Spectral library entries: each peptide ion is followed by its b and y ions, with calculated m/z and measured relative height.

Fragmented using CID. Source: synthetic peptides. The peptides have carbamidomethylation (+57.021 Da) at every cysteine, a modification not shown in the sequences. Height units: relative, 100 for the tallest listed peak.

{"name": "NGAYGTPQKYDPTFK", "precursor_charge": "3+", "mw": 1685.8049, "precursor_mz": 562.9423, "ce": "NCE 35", "mz_array": [172.072, 198.118, 243.109, 294.181, 304.158, 395.229, 406.172, 463.194, 492.282, 562.293, 598.273, 607.309, 612.817, 641.327, 697.323, 722.859, 758.378, 770.372, 786.888, 789.353, 898.467, 917.448, 1026.526, 1123.578], "intensity_array": [3, 1, 14, 1, 1, 1, 6, 1, 12, 1, 3, 1, 3, 48, 1, 100, 19, 2, 8, 1, 1, 1, 1, 1], "ion": ["b2", "y3^2+", "b3", "y2", "y5^2+", "y3", "b4", "b5", "y4", "y9^2+", "b11^2+", "y5", "y10^2+", "y11^2+", "b13^2+", "y12^2+", "y13^2+", "y6", "y14^2+", "b8", "y7", "b9", "y8", "y9"]}

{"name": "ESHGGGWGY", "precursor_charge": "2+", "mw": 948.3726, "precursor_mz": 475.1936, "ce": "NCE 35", "mz_array": [182.081, 206.085, 217.082, 239.103, 263.106, 354.141, 356.146, 367.156, 384.657, 410.672, 411.162, 425.182, 468.184, 482.203, 525.205, 539.225, 596.246, 711.284, 733.305, 768.306, 820.337], "intensity_array": [79, 1, 1, 100, 1, 2, 2, 1, 25, 1, 2, 12, 2, 1, 10, 1, 3, 77, 2, 77, 2], "ion": ["y1", "b4^2+", "b2", "y2", "b6^2+", "b3", "b7^2+", "y7^2+", "b8^2+", "y8^2+", "b4", "y3", "b5", "y4", "b6", "y5", "y6", "b7", "y7", "b8", "y8"]}

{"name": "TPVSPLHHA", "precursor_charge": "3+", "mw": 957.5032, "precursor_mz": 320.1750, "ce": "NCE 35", "mz_array": [114.061, 182.590, 199.108, 239.132, 287.658, 298.176, 331.174, 364.173, 380.709, 385.208, 429.235, 435.235, 477.257, 482.261, 574.310, 595.345, 661.342, 732.404, 760.410], "intensity_array": [1, 1, 12, 1, 17, 3, 7, 16, 38, 5, 100, 7, 1, 6, 7, 1, 3, 1, 1], "ion": ["y2^2+", "y3^2+", "b2", "y4^2+", "y5^2+", "b3", "y6^2+", "y3", "y7^2+", "b4", "y8^2+", "b8^2+", "y4", "b5", "y5", "b6", "y6", "b7", "y7"]}

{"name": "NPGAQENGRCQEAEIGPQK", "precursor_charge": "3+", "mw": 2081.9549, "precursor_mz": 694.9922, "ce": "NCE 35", "mz_array": [212.103, 215.126, 269.124, 271.668, 275.171, 336.190, 340.162, 372.224, 429.246, 436.230, 462.718, 468.220, 500.259, 542.330, 580.274, 597.263, 606.762, 671.284, 671.372, 686.836, 706.802, 711.306, 742.409, 743.857, 768.327, 771.323, 808.378, 827.866, 856.376, 871.452, 872.408, 904.903, 907.926, 924.428, 936.437, 968.932, 984.963, 999.511, 1084.459, 1159.541, 1212.517, 1315.642, 1541.640], "intensity_array": [4, 1, 6, 1, 1, 1, 7, 10, 27, 1, 3, 5, 2, 24, 12, 9, 13, 35, 35, 32, 5, 3, 20, 30, 1, 27, 69, 14, 7, 13, 100, 3, 90, 3, 80, 11, 4, 8, 1, 2, 1, 1, 1], "ion": ["b2", "y4^2+", "b3", "y5^2+", "y2", "y6^2+", "b4", "y3", "y4", "y8^2+", "b9^2+", "b5", "y9^2+", "y5", "y10^2+", "b6", "b11^2+", "b12^2+", "y6", "y12^2+", "b13^2+", "b7", "y7", "y13^2+", "b8", "b14^2+", "y14^2+", "b15^2+", "b16^2+", "y8", "y15^2+", "b17^2+", "y16^2+", "b9", "y17^2+", "b18^2+", "y18^2+", "y9", "b10", "y10", "b11", "y11", "b14"]}

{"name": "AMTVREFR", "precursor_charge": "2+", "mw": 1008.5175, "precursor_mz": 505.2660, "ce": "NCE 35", "mz_array": [175.119, 203.085, 280.155, 304.133, 304.169, 322.187, 353.703, 403.201, 404.227, 418.210, 451.230, 469.747, 559.302, 607.331, 688.345, 706.399, 807.447, 835.413], "intensity_array": [9, 2, 1, 4, 4, 100, 2, 1, 4, 1, 5, 1, 7, 1, 97, 1, 4, 12], "ion": ["y1", "b2", "b5^2+", "b3", "y4^2+", "y2", "y5^2+", "b4", "y6^2+", "b7^2+", "y3", "y7^2+", "b5", "y4", "b6", "y5", "y6", "b7"]}

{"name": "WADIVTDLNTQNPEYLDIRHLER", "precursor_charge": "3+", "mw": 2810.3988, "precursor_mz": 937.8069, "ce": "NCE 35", "mz_array": [304.162, 373.151, 412.248, 417.246, 469.762, 486.235, 526.304, 554.305, 585.303, 607.836, 672.357, 686.351, 710.406, 720.883, 777.905, 801.378, 823.490, 841.934, 892.458, 914.462, 949.479, 1006.021, 1028.505, 1051.601, 1063.535, 1114.059, 1129.552, 1129.558, 1163.593, 1198.088, 1214.664, 1220.135, 1254.630, 1257.611, 1277.648, 1313.167, 1319.151, 1343.707, 1371.654, 1440.759, 1468.707, 1554.802, 1597.749, 1682.861, 1760.813, 1988.924], "intensity_array": [1, 6, 3, 1, 2, 4, 1, 1, 7, 1, 1, 2, 1, 10, 11, 3, 5, 6, 15, 5, 23, 26, 2, 1, 26, 100, 1, 1, 66, 1, 1, 11, 1, 1, 31, 5, 1, 1, 2, 1, 1, 1, 1, 1, 1, 1], "ion": ["y2", "b3", "y6^2+", "y3", "y7^2+", "b4", "y8^2+", "y4", "b5", "y9^2+", "y10^2+", "b6", "y5", "y11^2+", "y12^2+", "b7", "y6", "y13^2+", "y14^2+", "b8", "y15^2+", "y16^2+", "b9", "y8", "y17^2+", "y18^2+", "b10", "b19^2+", "y19^2+", "b20^2+", "y9", "y20^2+", "b21^2+", "b11", "y21^2+", "y22^2+", "b22^2+", "y10", "b12", "y11", "b13", "y12", "b14", "y13", "b15", "b17"]}

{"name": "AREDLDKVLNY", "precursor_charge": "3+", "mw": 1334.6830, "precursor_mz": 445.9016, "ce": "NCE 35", "mz_array": [179.098, 182.081, 228.146, 236.611, 293.153, 296.124, 318.689, 350.667, 357.188, 376.203, 409.208, 414.714, 432.745, 464.248, 472.215, 490.258, 508.277, 520.790, 577.812, 585.299, 632.830, 636.372, 700.326, 751.398, 828.421, 864.483, 927.489, 979.509, 1040.573], "intensity_array": [1, 18, 1, 1, 9, 12, 1, 8, 1, 1, 1, 1, 1, 11, 4, 1, 1, 57, 100, 4, 1, 2, 2, 3, 1, 1, 1, 1, 1], "ion": ["b3^2+", "y1", "b2", "b4^2+", "b5^2+", "y2", "y5^2+", "b6^2+", "b3", "y6^2+", "y3", "b7^2+", "y7^2+", "b8^2+", "b4", "y8^2+", "y4", "b9^2+", "b10^2+", "b5", "y10^2+", "y5", "b6", "y6", "b7", "y7", "b8", "y8", "b9"]}

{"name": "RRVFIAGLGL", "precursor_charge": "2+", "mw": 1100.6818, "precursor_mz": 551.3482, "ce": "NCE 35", "mz_array": [189.123, 302.207, 313.210, 336.719, 359.229, 372.237, 400.748, 412.278, 430.266, 457.290, 473.298, 485.801, 543.350, 559.346, 672.430, 690.419, 743.468, 789.487, 800.489, 913.573, 945.588, 970.594], "intensity_array": [25, 6, 12, 18, 4, 35, 100, 13, 10, 80, 2, 99, 97, 6, 8, 4, 9, 2, 20, 4, 9, 4], "ion": ["y2", "y3", "b2", "b5^2+", "y4", "b6^2+", "b7^2+", "b3", "y5", "b8^2+", "y9^2+", "b9^2+", "y6", "b4", "b5", "y7", "b6", "y8", "b7", "b8", "y9", "b9"]}

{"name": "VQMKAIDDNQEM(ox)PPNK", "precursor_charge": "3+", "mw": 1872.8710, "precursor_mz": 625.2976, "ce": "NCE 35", "mz_array": [228.134, 244.138, 261.156, 301.652, 336.199, 358.208, 359.175, 366.173, 393.713, 430.203, 451.226, 455.261, 487.224, 487.270, 508.247, 544.737, 558.307, 572.277, 602.251, 602.297, 636.798, 658.793, 671.391, 694.312, 710.316, 731.339, 758.359, 786.418, 807.369, 823.879, 859.398, 864.390, 887.909, 901.445, 973.441, 1015.488, 1088.468, 1143.546, 1203.495, 1272.589, 1419.624, 1515.711], "intensity_array": [20, 2, 1, 2, 2, 4, 7, 4, 1, 14, 5, 84, 19, 19, 17, 13, 17, 83, 75, 75, 11, 4, 20, 3, 62, 72, 9, 8, 4, 100, 13, 17, 8, 10, 3, 13, 1, 2, 1, 1, 1, 1], "ion": ["b2", "b4^2+", "y2", "y5^2+", "b6^2+", "y3", "b3", "y6^2+", "b7^2+", "y7^2+", "b8^2+", "y4", "y8^2+", "b4", "b9^2+", "y9^2+", "b5", "b10^2+", "y10^2+", "y5", "b11^2+", "y11^2+", "b6", "y12^2+", "b12^2+", "y6", "y13^2+", "b7", "b14^2+", "y14^2+", "y7", "b15^2+", "y15^2+", "b8", "y8", "b9", "y9", "b10", "y10", "b11", "b12", "y13"]}

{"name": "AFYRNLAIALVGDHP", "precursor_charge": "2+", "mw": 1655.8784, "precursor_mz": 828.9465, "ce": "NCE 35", "mz_array": [253.130, 368.156, 382.176, 425.178, 475.266, 503.290, 510.785, 524.246, 538.277, 560.311, 567.327, 616.861, 637.330, 638.362, 645.372, 652.320, 702.885, 708.367, 719.894, 765.404, 771.415, 793.428, 821.452, 836.441, 892.489, 949.525, 1005.573, 1020.562, 1119.616, 1133.647, 1232.715, 1289.736, 1404.763, 1541.822], "intensity_array": [3, 1, 1, 7, 1, 1, 3, 6, 3, 1, 2, 1, 4, 2, 2, 2, 1, 11, 3, 7, 100, 3, 3, 5, 3, 24, 1, 17, 4, 20, 34, 6, 37, 1], "ion": ["y2", "y3", "b3", "y4", "b8^2+", "y10^2+", "b9^2+", "y5", "b4", "y11^2+", "b10^2+", "b11^2+", "y6", "y12^2+", "b12^2+", "b5", "b13^2+", "y7", "y13^2+", "b6", "b14^2+", "y14^2+", "y8", "b7", "y9", "b8", "y10", "b9", "y11", "b10", "b11", "b12", "b13", "b14"]}

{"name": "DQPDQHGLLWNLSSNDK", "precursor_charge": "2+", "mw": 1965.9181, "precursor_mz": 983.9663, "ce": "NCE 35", "mz_array": [341.146, 376.183, 446.201, 456.173, 463.215, 550.247, 584.231, 595.314, 652.805, 663.331, 692.354, 709.347, 721.290, 752.863, 756.384, 777.374, 778.311, 796.379, 813.897, 862.424, 891.396, 926.453, 963.453, 1004.480, 1076.537, 1189.621, 1190.559, 1246.643, 1304.602, 1383.702, 1417.686, 1504.718, 1511.760, 1591.750, 1626.787, 1705.793, 1723.840, 1820.820], "intensity_array": [4, 1, 1, 1, 4, 12, 2, 1, 1, 7, 1, 1, 8, 1, 8, 17, 7, 1, 2, 100, 12, 20, 21, 12, 18, 7, 16, 29, 4, 14, 8, 4, 5, 1, 2, 2, 3, 2], "ion": ["b3", "y3", "b8^2+", "b4", "y4", "y5", "b5", "y10^2+", "b11^2+", "y6", "y12^2+", "b12^2+", "b6", "b13^2+", "y13^2+", "y7", "b7", "b14^2+", "y14^2+", "y15^2+", "b8", "y16^2+", "y8", "b9", "y9", "y10", "b10", "y11", "b11", "y12", "b12", "b13", "y13", "b14", "y14", "b15", "y15", "b16"]}